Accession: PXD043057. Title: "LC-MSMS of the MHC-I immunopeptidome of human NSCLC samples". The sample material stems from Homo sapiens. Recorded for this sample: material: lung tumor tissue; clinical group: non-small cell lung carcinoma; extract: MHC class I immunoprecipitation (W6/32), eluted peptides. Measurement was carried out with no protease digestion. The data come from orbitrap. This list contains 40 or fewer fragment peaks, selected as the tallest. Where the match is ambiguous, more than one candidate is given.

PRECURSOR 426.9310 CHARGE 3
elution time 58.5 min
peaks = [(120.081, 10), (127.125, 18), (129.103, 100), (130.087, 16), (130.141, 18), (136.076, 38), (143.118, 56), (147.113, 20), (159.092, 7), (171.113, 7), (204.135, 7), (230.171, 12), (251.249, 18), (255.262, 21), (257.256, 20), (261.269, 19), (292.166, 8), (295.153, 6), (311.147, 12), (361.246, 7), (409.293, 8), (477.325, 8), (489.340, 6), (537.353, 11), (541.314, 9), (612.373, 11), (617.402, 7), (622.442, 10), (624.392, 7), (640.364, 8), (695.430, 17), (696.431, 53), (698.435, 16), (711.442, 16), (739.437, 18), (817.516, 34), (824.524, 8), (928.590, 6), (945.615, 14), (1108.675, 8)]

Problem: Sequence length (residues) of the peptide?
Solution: It contains 11 residues.

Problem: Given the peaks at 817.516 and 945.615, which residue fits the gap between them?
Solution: The step is 128.099; lysine (K) has residue mass 128.095 and matches it.

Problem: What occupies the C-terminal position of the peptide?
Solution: K = lysine.

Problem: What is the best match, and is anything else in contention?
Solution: GLYKSIQKTLK - 0.99

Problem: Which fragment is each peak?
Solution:
129.103  y1-H2O
143.118  a2
136.076  imm(Y)
817.516  y7
147.113  y1
130.087  y1-NH3
945.615  y8
1108.675  y9
171.113  b2
361.246  y3
617.402  y5
489.340  y4
928.590  y8-NH3

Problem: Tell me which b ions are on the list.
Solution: b2.

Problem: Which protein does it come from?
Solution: Very-long-chain (3R)-3-hydroxyacyl-CoA dehydratase 1 (HACD1, B0YJ81), residues 106 to 116.